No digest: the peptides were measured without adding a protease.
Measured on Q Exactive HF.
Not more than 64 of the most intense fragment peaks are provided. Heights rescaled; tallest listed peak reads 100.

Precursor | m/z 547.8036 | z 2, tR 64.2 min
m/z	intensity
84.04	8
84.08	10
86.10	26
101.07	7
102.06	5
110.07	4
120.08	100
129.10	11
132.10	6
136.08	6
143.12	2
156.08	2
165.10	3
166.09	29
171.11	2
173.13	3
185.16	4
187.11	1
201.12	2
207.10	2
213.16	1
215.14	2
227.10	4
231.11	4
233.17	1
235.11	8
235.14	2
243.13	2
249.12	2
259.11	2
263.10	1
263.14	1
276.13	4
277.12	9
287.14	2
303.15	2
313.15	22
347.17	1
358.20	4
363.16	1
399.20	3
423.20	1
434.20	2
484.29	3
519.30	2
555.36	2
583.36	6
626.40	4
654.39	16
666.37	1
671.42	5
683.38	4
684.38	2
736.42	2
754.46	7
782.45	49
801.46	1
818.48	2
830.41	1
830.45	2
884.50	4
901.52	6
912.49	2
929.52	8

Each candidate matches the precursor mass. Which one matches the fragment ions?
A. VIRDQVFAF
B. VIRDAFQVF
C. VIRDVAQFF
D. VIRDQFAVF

Choose C, VIRDVAQFF.

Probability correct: 99%
Fragment annotation:
  84.04 imm Q-NH3
  86.10 imm L/I
  101.07 imm Q
  120.08 imm F
  143.12 int(VA-CO)
  166.09 y1
  171.11 int(VA)
  185.16 a2
  213.16 b2
  276.13 int(QF)
  313.15 y2
  347.17 int(AQF)
  423.20 y3-H2O
  484.29 b4
  555.36 a5
  583.36 b5
  626.40 a6
  654.39 b6
  754.46 a7
  782.45 b7
  901.52 a8
  912.49 b8-NH3
  929.52 b8